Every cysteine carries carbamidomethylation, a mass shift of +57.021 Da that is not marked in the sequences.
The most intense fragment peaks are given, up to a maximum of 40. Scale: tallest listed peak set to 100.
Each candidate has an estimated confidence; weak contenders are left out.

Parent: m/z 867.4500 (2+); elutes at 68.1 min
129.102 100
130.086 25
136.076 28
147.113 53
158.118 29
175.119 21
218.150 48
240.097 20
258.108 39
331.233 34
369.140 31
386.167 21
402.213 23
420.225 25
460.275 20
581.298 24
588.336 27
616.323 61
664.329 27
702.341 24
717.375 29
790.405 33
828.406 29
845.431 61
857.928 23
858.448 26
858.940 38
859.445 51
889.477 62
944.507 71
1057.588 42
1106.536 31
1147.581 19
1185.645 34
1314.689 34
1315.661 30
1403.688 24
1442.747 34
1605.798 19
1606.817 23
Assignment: KYQEQLVQEQELAK - 99%
Elemental formula: C76H124N20O26
Calculated monoisotopic mass: 1732.8996 Da
Precursor mass error: -8.1 ppm
Backbone bonds with an ion: 13 of 13
From protein: Condensin-2 complex subunit D3 (NCAPD3, P42695)
Taxon: Homo sapiens
Observed mass: 1732.885 Da
Order not fixed by the main ion series: none
Peak annotations: 129.102 is y1-H2O; 130.086 is y1-NH3; 136.076 is immonium Y; 147.113 is y1; 218.150 is y2; 240.097 is internal QE-H2O; 258.108 is internal QE; 331.233 is y3; 386.167 is internal QEQ; 402.213 is b3-H2O; 420.225 is b3; 460.275 is y4; 588.336 is y5; 702.341 is b11++; 717.375 is y6; 790.405 is b6; 828.406 is y7-NH3; 845.431 is y7; 858.448 is precursor-H2O++; 858.940 is precursor-NH3++; 859.445 is precursor-NH3++ 13C; 889.477 is b7; 944.507 is y8; 1057.588 is y9; 1185.645 is y10; 1314.689 is y11; 1403.688 is b11; 1442.747 is y12; 1605.798 is y13

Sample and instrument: Material from Homo sapiens was analysed. The sample: run type: fraction series; strain: HEK293; material: cells; dose: 250 µg peptide; fraction: 03. Proteolysis was carried out with trypsin. Fragmentation technique: HCD.